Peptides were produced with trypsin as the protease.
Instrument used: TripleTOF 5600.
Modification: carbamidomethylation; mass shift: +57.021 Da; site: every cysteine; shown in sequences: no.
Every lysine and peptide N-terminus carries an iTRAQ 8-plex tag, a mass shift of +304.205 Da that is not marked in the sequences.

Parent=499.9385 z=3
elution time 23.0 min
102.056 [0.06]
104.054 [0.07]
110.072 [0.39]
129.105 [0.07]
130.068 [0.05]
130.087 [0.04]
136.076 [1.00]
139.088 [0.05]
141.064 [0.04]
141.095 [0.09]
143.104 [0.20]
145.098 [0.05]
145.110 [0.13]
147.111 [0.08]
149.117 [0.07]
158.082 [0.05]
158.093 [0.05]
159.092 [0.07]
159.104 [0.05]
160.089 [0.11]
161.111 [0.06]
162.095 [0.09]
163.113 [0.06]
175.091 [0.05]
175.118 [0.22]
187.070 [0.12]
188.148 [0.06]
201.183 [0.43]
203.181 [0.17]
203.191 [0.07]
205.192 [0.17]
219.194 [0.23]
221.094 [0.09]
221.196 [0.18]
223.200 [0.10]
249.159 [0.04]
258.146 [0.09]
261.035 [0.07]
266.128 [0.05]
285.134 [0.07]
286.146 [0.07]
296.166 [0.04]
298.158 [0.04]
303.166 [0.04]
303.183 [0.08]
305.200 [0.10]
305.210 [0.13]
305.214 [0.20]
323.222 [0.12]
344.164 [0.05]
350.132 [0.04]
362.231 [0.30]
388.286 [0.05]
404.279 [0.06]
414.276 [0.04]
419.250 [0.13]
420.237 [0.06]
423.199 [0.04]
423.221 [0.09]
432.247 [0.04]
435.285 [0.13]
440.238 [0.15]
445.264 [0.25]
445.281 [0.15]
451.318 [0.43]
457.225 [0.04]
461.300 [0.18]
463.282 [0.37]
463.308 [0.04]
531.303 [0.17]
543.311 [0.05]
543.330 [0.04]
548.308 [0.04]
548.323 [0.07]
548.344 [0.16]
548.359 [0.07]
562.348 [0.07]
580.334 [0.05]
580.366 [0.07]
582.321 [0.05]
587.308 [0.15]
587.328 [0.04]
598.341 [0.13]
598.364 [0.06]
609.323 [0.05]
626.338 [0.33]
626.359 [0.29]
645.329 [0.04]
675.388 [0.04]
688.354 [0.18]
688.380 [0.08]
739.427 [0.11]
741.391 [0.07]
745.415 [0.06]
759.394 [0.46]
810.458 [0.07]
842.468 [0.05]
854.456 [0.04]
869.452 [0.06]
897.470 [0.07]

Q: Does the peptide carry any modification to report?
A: Negative.

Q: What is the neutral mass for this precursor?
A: 1496.794 Da, i.e. (m/z − 1.00728) × 3.

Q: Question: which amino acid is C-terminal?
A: Arginine, R.

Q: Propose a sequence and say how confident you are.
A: GTYLATFHQR (high)

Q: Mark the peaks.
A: [(110.072, "Imm-H"), (136.076, "Imm-Y"), (158.093, "y1-NH3+"), (175.118, "y1+"), (286.146, "y2-NH3+"), (303.183, "y2+"), (305.214, "tag ion"), (362.231, "b1+"), (435.285, "a2+"), (440.238, "y3+"), (445.264, "b2-H2O+"), (463.282, "b2+"), (587.308, "y4+"), (598.341, "a3+"), (626.338, "b3+"), (688.354, "y5+"), (739.427, "b4+"), (741.391, "y6-H2O+"), (759.394, "y6+"), (810.458, "b5+"), (854.456, "y7-H2O+")]

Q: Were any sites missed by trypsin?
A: None.